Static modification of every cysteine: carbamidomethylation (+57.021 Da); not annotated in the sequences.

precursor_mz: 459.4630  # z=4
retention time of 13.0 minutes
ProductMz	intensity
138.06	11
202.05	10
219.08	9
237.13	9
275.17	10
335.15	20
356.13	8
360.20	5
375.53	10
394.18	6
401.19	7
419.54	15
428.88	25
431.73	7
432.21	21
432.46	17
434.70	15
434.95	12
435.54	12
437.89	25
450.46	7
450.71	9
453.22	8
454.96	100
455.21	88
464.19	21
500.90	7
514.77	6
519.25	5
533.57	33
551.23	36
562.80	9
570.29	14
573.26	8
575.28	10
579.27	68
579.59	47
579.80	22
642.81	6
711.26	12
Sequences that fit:
* VHTREKPFECSECR - 0.90
PTMs: only the fixed ones; Elemental formula: C75H119N25O25S2; Calculated monoisotopic mass: 1833.8250 Da; Intensity explained: 53%; Neutral mass: 1833.823 Da; Residues the ladder does not order: T3-E9, C13-R14
Peak assignments: 237.13 is b2; 335.15 is y2; 356.13 is y5++; 375.53 is b9+++; 428.88 is b10+++; 434.70 is y13++++; 434.95 is y13++++ M+1; 454.96 is prec-H2O++++; 455.21 is prec-NH3++++; 464.19 is y3; 500.90 is b12+++; 533.57 is y12+++; 551.23 is y4; 562.80 is b9++; 642.81 is b10++; 711.26 is y5

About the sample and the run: Peptide fragmentation: HCD. Source: synthetic peptides.